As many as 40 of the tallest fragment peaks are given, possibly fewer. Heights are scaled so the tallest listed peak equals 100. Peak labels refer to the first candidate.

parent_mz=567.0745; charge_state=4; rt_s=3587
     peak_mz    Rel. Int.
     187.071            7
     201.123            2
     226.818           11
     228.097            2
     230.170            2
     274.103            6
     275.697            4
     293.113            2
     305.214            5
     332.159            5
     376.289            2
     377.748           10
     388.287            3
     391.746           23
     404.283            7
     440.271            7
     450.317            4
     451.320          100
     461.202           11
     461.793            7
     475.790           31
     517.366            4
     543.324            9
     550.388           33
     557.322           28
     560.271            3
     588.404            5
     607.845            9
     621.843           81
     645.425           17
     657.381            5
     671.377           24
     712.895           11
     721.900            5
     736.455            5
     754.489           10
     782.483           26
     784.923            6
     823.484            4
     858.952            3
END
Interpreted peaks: y1 +K[TMTpro] = 451.320; y2 +V = 550.388; y2²⁺ = 275.697; y4 +GE = 736.455; y5 +S = 823.484; b1 +[TMTpro]-V = 404.283; b2 +L = 517.366; b3 +A = 588.404; b4 +G = 645.425; b5 +H = 782.483; b5²⁺ = 391.746; b6²⁺ +P = 440.271; b7²⁺ +A = 475.790; b8²⁺ +Y = 557.322; b9²⁺ +E = 621.843; b10²⁺ +V = 671.377; b11²⁺ +T = 721.900; b11-H2O²⁺ = 712.895; b13-H2O²⁺ = 784.923; a1 = 376.289; a5 = 754.489; internal-GE = 187.071; internal-VT = 201.123; internal-SGE = 274.103; internal-YE = 293.113; internal-PAY = 332.159; internal-PAYE = 461.202; internal-PAYEV = 560.271; whole tag = 305.214
ID: [TMTpro]-VLAGHPAYEVTSGEVK[TMTpro], confident
Modified residues: a TMTpro tag on the N-terminus and a TMTpro tag on K16
Molecular formula: C90[13C]14H167N21[15N]4O30
Bond coverage: 14 of 15
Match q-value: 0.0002
Protein: Iron-regulated ABC transporter ATPase subunit SufC (sufC, Q6MRA5)

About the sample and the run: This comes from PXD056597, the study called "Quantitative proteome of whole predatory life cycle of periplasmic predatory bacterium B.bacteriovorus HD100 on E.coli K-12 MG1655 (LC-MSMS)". Organism of origin: Bdellovibrio bacteriovorus HD100. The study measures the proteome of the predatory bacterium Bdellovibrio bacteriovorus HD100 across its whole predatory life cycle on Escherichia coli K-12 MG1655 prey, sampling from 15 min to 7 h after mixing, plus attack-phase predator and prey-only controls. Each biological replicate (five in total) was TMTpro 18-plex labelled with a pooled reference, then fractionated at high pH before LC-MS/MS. The proteins had been digested by trypsin. Measurements were performed with Orbitrap Fusion Lumos as the instrument.